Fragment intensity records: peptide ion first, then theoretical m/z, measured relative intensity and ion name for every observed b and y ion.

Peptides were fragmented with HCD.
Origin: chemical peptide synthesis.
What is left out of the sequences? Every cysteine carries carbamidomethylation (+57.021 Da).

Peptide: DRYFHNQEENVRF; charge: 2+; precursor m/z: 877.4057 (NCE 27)
272.1353	7	b2
421.2558	4	y3
535.2987	10	y4
582.2671	4	b4
664.3413	8	y5
667.2814	8	b10^2
716.8157	5	b11^2
794.8662	24	b12^2
819.8922	100	y12^2
833.3689	4	b6
1035.4854	4	y8
1090.4701	6	b8
1172.5443	3	y9
1219.5127	8	b9

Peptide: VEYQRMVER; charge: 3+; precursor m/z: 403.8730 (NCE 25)
175.1190	5	y1
229.1183	10	b2
345.6894	1	y5^2
403.2299	5	y3
409.7187	5	y6^2
491.2504	100	y7^2
534.2704	1	y4
555.7717	95	y8^2
807.3818	2	b6

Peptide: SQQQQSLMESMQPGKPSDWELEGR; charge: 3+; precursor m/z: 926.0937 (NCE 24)
175.1190	26	y1
216.0979	57	b2
344.1565	25	b3
472.2150	16	b4
600.2736	22	b5
685.8386	100	y12^2
789.3890	25	y6
858.9041	30	y15^2
923.4254	15	y16^2
988.9457	58	y17^2
1045.4877	47	y18^2
1088.5007	55	y9
1089.0037	83	y19^2
1153.0330	47	y20^2
1208.5491	24	b21^2
1217.0623	56	y21^2
1273.0703	36	b22^2
1281.0916	50	y22^2
1370.6699	33	y12

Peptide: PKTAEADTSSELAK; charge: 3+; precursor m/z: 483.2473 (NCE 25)
147.1128	8	y1
218.1499	9	y2
226.1550	11	b2
264.1448	5	b5^2
274.1579	3	y5^2
299.6634	13	b6^2
317.6740	7	y6^2
327.2027	2	b3
331.2340	8	y3
357.1768	52	b7^2
368.1978	17	y7^2
398.2398	3	b4
407.7007	22	b8^2
425.7113	4	y8^2
451.2167	4	b9^2
460.2766	11	y4
494.7327	1	b10^2
527.2824	14	b5
547.3086	60	y5
559.2540	3	b11^2
598.3195	19	b6
611.7935	1	y12^2
615.7961	3	b12^2
634.3406	100	y6
651.3146	2	b13^2
675.8410	6	y13^2
713.3464	27	b7
735.3883	51	y7
814.3941	8	b8
850.4153	25	y8
901.4261	1	b9
921.4524	7	y9
1117.5007	1	b11

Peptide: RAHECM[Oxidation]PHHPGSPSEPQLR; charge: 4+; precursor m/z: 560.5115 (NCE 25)
175.1190	9	y1
257.1608	48	y4^2
413.7245	31	y7^2
416.2616	9	y3
457.2405	6	y8^2
504.2191	7	b13^3
513.3143	100	y4
518.2160	14	b8^2
533.2297	10	b14^3
534.2776	27	y10^2
576.2440	14	b15^3
586.7455	36	b9^2
642.3569	18	y5
707.2986	18	b12^2
729.3890	16	y6
826.4418	16	y7
863.8623	8	b15^2
1035.4247	9	b8

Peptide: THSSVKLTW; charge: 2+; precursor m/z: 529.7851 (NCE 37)
205.0972	37	y1
239.1139	100	b2
306.1448	40	y2
320.6743	2	b6^2
326.1459	14	b3
377.2163	7	b7^2
413.1779	9	b4
419.2289	2	y3
427.7402	3	b8^2
479.2613	8	y8^2
512.2463	14	b5
547.3239	10	y4
640.3413	7	b6
646.3923	2	y5
733.4243	2	y6
753.4254	5	b7
820.4564	9	y7
854.4730	2	b8

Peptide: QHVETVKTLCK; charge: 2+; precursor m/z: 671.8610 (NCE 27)
266.1248	38	b2
307.1435	64	y2
365.1932	25	b3
420.2275	20	y3
521.2752	30	y4
598.8082	15	b10^2
607.8317	35	y10^2
649.3702	35	y5
748.4386	19	y6
849.4863	46	y7
978.5289	93	y8
1077.5973	100	y9